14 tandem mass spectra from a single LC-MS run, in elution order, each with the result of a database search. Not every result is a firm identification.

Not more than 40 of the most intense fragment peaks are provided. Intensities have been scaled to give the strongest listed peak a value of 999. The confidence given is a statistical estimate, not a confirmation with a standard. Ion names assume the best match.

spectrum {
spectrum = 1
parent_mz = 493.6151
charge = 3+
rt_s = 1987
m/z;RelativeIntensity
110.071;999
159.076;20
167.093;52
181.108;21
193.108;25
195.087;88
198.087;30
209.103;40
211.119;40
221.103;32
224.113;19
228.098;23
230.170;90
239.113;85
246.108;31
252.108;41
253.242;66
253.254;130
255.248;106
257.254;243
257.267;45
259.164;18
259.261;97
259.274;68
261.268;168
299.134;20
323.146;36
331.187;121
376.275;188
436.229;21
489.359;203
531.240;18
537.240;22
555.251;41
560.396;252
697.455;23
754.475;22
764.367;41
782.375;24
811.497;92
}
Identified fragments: imm(H) 110.071; int(TG) 159.076; int(GH-CO) 167.093; int(HA-CO) 181.108; int(GH) 195.087; int(HA) 209.103; a2 211.119; b2-H2O 221.103; int(TGS-H2O) 228.098; intact tag 230.170; b2 239.113; int(TGS) 246.108; int(GGH) 252.108; int(GGHA) 323.146; y1 376.275; y2 489.359; b6-H2O 537.240; b6 555.251; y3 560.396; y4 697.455; y5 754.475; b9-H2O 764.367; b9 782.375; y6 811.497
Candidates:
#1 HTTGSALGGHAIK(+229.16), probability 99%
Precursor mass error: +2.1 ppm
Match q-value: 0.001
Protein's organism: Mytilus galloprovincialis
Stretches of unproven order: H1-T2, T3-A6

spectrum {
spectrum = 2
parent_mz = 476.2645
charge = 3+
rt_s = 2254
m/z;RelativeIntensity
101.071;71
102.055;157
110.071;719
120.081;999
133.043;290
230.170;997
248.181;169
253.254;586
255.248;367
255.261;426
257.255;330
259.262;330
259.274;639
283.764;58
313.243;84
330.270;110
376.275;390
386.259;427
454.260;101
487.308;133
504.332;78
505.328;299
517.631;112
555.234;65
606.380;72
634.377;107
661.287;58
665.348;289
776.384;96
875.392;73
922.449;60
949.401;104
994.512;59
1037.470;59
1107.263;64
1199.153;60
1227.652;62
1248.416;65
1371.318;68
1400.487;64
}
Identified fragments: imm(Q) 101.071; imm(E) 102.055; imm(F) 120.081; imm(C(cam)) 133.043; intact tag 230.170; y1 376.275; y2-H2O 487.308; b2 505.328; a3 606.380; b3 634.377; y3 665.348; y4-NH3 776.384; b5 922.449
Candidates:
#1 FK(+229.16)EQC(+57.02)EK(+229.16), probability 98%
Precursor mass error: +1.7 ppm
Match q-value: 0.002
Protein's organism: Mytilus galloprovincialis
Stretches of unproven order: F1-K2

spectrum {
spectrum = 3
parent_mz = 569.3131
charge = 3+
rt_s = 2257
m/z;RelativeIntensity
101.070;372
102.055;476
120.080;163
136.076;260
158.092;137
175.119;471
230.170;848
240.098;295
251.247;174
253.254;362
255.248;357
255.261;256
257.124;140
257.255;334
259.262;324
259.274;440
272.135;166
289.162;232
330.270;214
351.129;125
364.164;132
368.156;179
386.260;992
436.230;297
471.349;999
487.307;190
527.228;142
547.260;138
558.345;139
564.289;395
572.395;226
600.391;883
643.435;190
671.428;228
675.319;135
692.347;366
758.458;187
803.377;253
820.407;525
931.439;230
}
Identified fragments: imm(Q) 101.070; imm(E) 102.055; imm(F) 120.080; y1-NH3 158.092; y1 175.119; intact tag 230.170; int(QQ) 257.124; y2-NH3 272.135; y2 289.162; y3 436.230; b2 471.349; int(K(+229.16)E) 487.307; y4-NH3 547.260; int(K(+229.16)EA) 558.345; y4 564.289; a3 572.395; b3 600.391; a4 643.435; b4 671.428; y5-NH3 675.319; y5 692.347; b5 758.458; y6-NH3 803.377; y6 820.407; y7-NH3 931.439
Candidates:
#1 LK(+229.16)EASQQQQFNR, probability 99%
Precursor mass error: +3.8 ppm
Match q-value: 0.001
Protein's organism: Mytilus galloprovincialis
Stretches of unproven order: L1-K2

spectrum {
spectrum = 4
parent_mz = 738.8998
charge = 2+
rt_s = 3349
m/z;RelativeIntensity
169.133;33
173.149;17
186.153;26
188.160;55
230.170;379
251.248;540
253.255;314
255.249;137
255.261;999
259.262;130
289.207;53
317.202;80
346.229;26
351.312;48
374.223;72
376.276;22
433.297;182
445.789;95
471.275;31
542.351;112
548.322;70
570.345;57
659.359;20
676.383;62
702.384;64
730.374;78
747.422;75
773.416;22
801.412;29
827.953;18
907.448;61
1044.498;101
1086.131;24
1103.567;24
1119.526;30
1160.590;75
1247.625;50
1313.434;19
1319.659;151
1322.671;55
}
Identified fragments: intact tag 230.170; a1 289.207; b1 317.202; a2 346.229; b2 374.223; y1 376.276; y2 433.297; b3 471.275; a4 542.351; y3 548.322; b4 570.345; y4-NH3 659.359; y4 676.383; a5 702.384; b5 730.374; y5 747.422; a6 773.416; b6 801.412; y6 907.448; b8 1044.498; y8 1103.567; y9 1160.590
Candidates:
#1 (+229.16)-SGPVC(+57.02)AQN(+0.98)GK(+229.16), probability 99%
Precursor mass error: +2.9 ppm
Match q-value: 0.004
Protein's organism: Mytilus galloprovincialis
Stretches of unproven order: none

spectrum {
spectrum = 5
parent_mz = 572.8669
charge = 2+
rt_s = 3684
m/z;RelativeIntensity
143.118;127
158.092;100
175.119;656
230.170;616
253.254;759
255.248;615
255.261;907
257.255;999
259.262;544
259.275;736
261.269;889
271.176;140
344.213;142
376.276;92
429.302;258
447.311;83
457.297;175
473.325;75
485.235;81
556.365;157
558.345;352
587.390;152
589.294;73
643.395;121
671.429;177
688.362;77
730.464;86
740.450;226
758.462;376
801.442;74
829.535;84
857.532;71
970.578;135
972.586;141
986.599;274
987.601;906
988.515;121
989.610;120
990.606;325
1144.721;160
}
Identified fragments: y1-NH3 158.092; y1 175.119; intact tag 230.170; y2-NH3 271.176; b2 429.302; b3 558.345; y5 587.390; b4 671.429; a5 730.464; b5-H2O 740.450; b5 758.462; a6 829.535; b6 857.532; prec 1144.721
Candidates:
#1 K(+229.16)AELSVLR, probability 85%
Precursor mass error: +1.2 ppm
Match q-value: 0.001
Protein's organism: Mytilus galloprovincialis
Stretches of unproven order: K1-A2

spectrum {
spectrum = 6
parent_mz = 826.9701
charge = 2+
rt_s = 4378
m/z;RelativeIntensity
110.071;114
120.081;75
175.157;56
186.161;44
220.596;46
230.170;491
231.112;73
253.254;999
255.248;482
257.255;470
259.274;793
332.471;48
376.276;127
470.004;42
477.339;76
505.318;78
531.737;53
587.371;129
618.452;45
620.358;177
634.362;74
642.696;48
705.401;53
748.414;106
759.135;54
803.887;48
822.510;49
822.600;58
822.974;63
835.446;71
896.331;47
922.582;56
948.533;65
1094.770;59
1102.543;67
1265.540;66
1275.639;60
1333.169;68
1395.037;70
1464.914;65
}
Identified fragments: imm(F) 120.081; intact tag 230.170; y1 376.276; a2 477.339; y2 505.318; b3 620.358; y3 634.362; y4 705.401; b4 748.414; b5 835.446; b6 948.533
Candidates:
#1 K(+229.16)FDQSLAEEK(+229.16), probability 80%
#2 (+229.16)-KFDQSLAEEK(+229.16), probability 15%
These differ only in where the modification sits.
Protein's organism: Mytilus galloprovincialis

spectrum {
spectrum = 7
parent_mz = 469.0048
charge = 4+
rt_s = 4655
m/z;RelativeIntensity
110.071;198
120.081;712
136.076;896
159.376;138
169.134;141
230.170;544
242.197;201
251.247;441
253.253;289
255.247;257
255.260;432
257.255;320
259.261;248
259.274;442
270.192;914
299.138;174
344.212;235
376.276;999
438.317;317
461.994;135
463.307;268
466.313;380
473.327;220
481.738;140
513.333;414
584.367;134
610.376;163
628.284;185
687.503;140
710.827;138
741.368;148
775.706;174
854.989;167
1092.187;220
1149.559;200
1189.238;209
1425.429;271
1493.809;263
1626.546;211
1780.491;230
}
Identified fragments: imm(H) 110.071; imm(Y) 136.076; intact tag 230.170; a2 242.197; b2 270.192; y1 376.276; a4 438.317; b4 466.313; y2 513.333; y3 584.367; b6 741.368
Candidates:
#1 RIPVC(+57.02)DTLGNYAHK(+229.16), probability 90%
Precursor mass error: +1.2 ppm
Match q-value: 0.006
Protein's organism: Mytilus galloprovincialis
Stretches of unproven order: R1-I2, P3-V4, C5-D6, T7-Y11

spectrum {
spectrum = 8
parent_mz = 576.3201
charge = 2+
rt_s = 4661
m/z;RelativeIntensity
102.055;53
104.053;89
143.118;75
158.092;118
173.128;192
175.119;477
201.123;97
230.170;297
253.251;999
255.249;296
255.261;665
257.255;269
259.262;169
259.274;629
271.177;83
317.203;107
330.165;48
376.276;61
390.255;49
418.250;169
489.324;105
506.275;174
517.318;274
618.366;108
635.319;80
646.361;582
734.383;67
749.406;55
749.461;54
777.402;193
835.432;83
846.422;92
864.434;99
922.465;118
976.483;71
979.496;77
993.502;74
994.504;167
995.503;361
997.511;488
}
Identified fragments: imm(E) 102.055; imm(M) 104.053; y1-NH3 158.092; y1 175.119; intact tag 230.170; y2-NH3 271.177; b1 317.203; int(TVE) 330.165; a2 390.255; b2 418.250; a3 489.324; y4 506.275; b3 517.318; a4 618.366; y5 635.319; b4 646.361; y6 734.383; y7 835.432; b6-H2O 846.422; b6 864.434
Candidates:
#1 (+229.16)-STVEM(+15.99)ALR, probability 99%
Precursor mass error: +3.3 ppm
Protein's organism: Mytilus galloprovincialis
Stretches of unproven order: M5-A6

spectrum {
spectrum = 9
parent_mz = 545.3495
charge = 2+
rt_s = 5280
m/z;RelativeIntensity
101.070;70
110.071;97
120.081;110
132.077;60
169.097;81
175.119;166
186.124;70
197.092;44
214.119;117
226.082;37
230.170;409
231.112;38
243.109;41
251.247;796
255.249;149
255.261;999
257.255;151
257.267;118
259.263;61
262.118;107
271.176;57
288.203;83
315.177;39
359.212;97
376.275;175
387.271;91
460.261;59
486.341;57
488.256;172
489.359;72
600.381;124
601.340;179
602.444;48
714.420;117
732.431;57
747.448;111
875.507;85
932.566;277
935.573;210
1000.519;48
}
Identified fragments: imm(F) 120.081; y1 175.119; intact tag 230.170; y2-NH3 271.176; y2 288.203; y3 387.271; y4 486.341; y5 600.381; y6 747.448
Candidates:
#1 (+229.16)-LFNVVLR, probability 75%

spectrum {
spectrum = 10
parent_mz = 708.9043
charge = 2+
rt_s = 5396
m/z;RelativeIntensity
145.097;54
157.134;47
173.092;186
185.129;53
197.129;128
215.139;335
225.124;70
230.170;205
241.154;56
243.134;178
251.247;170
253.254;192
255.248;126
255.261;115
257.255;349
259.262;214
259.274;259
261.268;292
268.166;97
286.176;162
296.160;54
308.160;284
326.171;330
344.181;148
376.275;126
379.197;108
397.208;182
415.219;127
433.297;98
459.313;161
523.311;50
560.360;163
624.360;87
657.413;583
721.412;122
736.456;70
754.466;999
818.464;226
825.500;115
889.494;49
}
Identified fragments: a2 215.139; b2-H2O 225.124; intact tag 230.170; b2 243.134; int(ITA-H2O) 268.166; int(ITA) 286.176; int(PPT) 296.160; b3-H2O 326.171; b3 344.181; y1 376.275; b4-H2O 397.208; b4 415.219; y2-CH4SO 459.313; y2 523.311; y3-CH4SO 560.360; y3 624.360; y4-CH4SO 657.413; y4 721.412; y5-CH4SO 754.466; y5 818.464; y6-CH4SO 825.500; y6 889.494
Candidates:
#1 EITALAPPTM(+15.99)K(+229.16), probability 99%
Precursor mass error: +3.1 ppm
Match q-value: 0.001
Stretches of unproven order: E1-I2

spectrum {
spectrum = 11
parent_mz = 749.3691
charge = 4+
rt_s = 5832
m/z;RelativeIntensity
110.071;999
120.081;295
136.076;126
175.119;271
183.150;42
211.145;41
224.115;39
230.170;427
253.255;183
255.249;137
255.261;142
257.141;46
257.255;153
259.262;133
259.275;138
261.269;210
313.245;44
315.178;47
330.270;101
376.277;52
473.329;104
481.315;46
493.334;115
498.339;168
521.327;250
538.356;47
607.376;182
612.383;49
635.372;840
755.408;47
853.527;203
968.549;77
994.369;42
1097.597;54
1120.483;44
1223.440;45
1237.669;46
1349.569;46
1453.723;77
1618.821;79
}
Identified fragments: imm(H) 110.071; imm(F) 120.081; imm(Y) 136.076; y1 175.119; int(PL-CO) 183.150; int(PL) 211.145; intact tag 230.170; a1 330.270; y4-NH3 481.315; a2 493.334; y4 498.339; b2 521.327; a3 607.376; y5 612.383; b3 635.372; b4-NH3 755.408; y7 853.527; y8 968.549; y9 1097.597; y12-NH3 1453.723
Candidates:
#1 K(+229.16)YNHFNDGGDFGC(+57.02)REDQINPLLR, probability 50%
#2 (+229.16)-KYNHFNDGGDFGC(+57.02)REDQINPLLR, probability 40%
These differ only in where the modification sits.
Protein's organism: Mytilus galloprovincialis

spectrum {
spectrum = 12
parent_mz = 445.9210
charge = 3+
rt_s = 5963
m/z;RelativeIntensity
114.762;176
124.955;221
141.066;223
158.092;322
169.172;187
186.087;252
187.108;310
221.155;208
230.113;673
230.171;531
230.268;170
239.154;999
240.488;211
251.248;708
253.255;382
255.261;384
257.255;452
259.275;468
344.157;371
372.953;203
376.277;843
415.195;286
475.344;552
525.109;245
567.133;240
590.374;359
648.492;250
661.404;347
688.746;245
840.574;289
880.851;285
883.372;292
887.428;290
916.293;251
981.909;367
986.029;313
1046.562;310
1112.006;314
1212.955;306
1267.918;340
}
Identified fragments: b2 230.113; intact tag 230.171; b3 344.157; y1 376.277; b4 415.195; y2 475.344; y3 590.374; y4 661.404
Candidates:
#1 TQNAFLADVK(+229.16), probability 99%
Precursor mass error: +1.1 ppm
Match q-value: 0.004
Protein's organism: Mytilus galloprovincialis
Stretches of unproven order: T1-Q2, F5-L6

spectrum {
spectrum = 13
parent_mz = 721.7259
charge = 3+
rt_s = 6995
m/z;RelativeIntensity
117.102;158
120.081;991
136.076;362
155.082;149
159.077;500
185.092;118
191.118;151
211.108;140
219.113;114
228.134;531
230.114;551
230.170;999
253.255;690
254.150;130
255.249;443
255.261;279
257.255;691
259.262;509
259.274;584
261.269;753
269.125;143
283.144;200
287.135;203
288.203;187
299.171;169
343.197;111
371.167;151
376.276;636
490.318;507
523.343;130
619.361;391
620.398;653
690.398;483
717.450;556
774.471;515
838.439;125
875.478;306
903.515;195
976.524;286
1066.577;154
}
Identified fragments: imm(F) 120.081; b2-NH3 211.108; b2 228.134; intact tag 230.170; int(QAS-H2O) 269.125; int(QAS) 287.135; b3 299.171; int(ASLA) 343.197; y1 376.276; y2 490.318; y3 619.361; y4 690.398; b9-H2O 838.439; y6 875.478; y7 976.524
Candidates:
#1 VQASLAANTFAITGQAENK(+229.16), probability 90%
Precursor mass error: +1.1 ppm
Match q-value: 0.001
Stretches of unproven order: V1-Q2, S4-I12, G14-Q15

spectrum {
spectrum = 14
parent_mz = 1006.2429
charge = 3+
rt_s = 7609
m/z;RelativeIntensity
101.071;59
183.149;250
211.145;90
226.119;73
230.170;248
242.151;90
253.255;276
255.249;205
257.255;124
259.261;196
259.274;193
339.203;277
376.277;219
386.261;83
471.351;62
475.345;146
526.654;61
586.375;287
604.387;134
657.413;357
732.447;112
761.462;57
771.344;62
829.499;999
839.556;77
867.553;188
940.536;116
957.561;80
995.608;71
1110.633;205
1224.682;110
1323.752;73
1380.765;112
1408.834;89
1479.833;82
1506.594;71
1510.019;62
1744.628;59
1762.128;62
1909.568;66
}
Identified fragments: imm(Q) 101.071; int(PL-CO) 183.149; int(PL) 211.145; int(QP) 226.119; intact tag 230.170; int(LQ) 242.151; int(PLQ) 339.203; y1 376.277; b2 471.351; y2 475.345; b3 586.375; y3 604.387; b4 657.413; y4 732.447; y5 829.499; a6 839.556; b6 867.553; y6-NH3 940.536; y6 957.561; b7 995.608; b8 1110.633; b10 1224.682; b11 1323.752; b12 1380.765; y10 1408.834; b13 1479.833
Candidates:
#1 IK(+229.16)DAPLQDGGVGVEPIQLQPQEVK(+229.16), probability 99%
Precursor mass error: +1.9 ppm
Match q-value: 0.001
Protein's organism: Mytilus galloprovincialis
Stretches of unproven order: I1-K2, P5-L6, P15-L18

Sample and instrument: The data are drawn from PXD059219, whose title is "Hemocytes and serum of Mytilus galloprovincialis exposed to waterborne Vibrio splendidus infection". Sample: Mytilus galloprovincialis. Hemolymph pools centrifuged into hemocytes and serum; urea/thiourea/CHAPS lysis, acetone precipitation, TCEP/IAA, trypsin digestion; TMT-10plex labelling (5 control, 5 infected), high-pH reversed-phase fractionation into 8 fractions; nanoLC-MS/MS on LTQ-Orbitrap Elite. Sample conditions: run type: fraction series; material: hemocytes; tmt mix: 5 control and 5 Vibrio splendidus infected pools; fraction: high pH fraction 4. Digestion enzyme: trypsin. Source instrument: LTQ Orbitrap Elite.